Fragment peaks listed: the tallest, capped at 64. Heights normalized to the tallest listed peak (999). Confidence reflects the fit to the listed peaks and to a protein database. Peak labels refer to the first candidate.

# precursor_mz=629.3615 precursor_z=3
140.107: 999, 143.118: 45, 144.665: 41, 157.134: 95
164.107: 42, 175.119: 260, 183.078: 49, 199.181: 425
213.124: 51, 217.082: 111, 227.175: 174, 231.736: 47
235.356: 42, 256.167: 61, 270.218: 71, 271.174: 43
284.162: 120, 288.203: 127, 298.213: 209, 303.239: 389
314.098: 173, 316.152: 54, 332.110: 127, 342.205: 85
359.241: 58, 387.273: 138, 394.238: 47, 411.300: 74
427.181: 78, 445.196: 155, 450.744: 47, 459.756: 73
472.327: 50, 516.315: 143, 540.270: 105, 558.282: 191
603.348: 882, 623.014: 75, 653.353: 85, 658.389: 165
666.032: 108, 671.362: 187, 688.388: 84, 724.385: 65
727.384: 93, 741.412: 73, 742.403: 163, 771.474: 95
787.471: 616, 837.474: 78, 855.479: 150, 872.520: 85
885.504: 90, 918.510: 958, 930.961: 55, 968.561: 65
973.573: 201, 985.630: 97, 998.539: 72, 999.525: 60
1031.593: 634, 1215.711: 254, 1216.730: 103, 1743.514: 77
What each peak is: 175.119: y1; 288.203: y2; 387.273: y3; 516.315: y4; 603.348: y5; 787.471: y6; 394.238: y6(2+); 918.510: y7; 459.756: y7(2+); 1031.593: y8; 1215.711: y9; 227.175: b2; 342.205: b3; 558.282: b5; 671.362: b6; 855.479: b7; 968.561: b8; 271.174: y2-NH3; 540.270: b5-H2O; 653.353: b6-H2O; 837.474: b7-H2O; 741.412: b12-H2O(2+); 199.181: a2; 217.082: internal-SE; 270.218: internal-IK(+56.03)-CO; 298.213: internal-IK(+56.03); 314.098: internal-DSE-H2O; 316.152: internal-LDS; 332.110: internal-DSE; 411.300: internal-IK(+56.03)I; 445.196: internal-LDSE
Best match: LLDSEIK(+56.03)IMK(+56.03)SEVLR - highly likely
Formula: C84H148N20O26S
Theoretical neutral mass: 1885.0594 Da
Mass error: +1.7 ppm
Matched intensity: 63%
Backbone bonds with an ion: 12 of 14
Protein's organism: Homo sapiens
Measured neutral mass: 1885.063 Da

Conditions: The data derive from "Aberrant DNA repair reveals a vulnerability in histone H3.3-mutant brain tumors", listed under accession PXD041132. Sample from Homo sapiens. Recorded for this sample: strain: U2OS; material: cells (histone gel bands from total extract). Digestion was done with trypsin. Acquired on Q Exactive HF with HCD.